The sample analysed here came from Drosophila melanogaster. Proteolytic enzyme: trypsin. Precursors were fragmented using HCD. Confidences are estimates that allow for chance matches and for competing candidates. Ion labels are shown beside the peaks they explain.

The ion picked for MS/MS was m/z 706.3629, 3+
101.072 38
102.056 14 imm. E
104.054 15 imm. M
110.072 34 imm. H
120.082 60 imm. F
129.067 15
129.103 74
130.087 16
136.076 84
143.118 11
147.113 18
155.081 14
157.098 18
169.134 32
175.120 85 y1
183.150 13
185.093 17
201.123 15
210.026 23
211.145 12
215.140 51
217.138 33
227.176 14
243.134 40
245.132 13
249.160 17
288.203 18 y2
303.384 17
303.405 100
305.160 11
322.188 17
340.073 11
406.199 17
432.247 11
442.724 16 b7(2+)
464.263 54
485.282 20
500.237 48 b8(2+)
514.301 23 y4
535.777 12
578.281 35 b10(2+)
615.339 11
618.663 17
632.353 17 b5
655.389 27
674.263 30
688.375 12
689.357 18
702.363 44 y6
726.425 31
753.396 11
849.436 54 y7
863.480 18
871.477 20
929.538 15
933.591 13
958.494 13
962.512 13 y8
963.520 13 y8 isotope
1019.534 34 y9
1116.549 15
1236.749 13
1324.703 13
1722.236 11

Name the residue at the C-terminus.
Arginine, written R.

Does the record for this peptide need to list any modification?
Negative.

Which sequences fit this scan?
RINFTHDDVGLFGMPELR, probability 0.99